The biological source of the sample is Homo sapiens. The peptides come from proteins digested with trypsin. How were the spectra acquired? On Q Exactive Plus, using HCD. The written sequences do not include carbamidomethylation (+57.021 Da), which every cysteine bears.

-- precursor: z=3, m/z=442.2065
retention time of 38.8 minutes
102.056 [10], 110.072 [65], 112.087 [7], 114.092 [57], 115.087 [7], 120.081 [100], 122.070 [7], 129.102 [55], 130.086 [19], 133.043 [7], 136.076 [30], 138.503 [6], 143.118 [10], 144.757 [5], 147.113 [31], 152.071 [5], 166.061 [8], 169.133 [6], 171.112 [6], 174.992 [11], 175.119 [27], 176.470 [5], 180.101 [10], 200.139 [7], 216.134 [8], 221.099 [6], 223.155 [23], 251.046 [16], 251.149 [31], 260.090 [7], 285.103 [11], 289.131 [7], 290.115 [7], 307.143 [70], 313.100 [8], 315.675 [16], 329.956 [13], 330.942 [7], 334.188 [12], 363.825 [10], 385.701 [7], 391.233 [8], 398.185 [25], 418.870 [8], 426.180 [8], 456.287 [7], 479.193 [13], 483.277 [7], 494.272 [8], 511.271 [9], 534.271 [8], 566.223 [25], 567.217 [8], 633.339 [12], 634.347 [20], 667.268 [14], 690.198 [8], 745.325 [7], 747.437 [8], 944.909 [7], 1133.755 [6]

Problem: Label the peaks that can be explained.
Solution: 147.113 y1 +K; 307.143 y2 +C; 479.193 y4 +GD; 566.223 y5 +S; 667.268 y6 +T; 398.185 b3 +LM[+15.9949]H; 511.271 b4 +L; 129.102 y1-H2O; 130.086 y1-NH3; 289.131 y2-H2O; 290.115 y2-NH3; 334.188 b3-CH4SO; 483.277 a4; 110.072 immonium H; 120.081 immonium F; 133.043 immonium C(cam)

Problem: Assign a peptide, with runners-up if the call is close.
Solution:
1. LM[+15.9949]HLFTSGDCK (very high)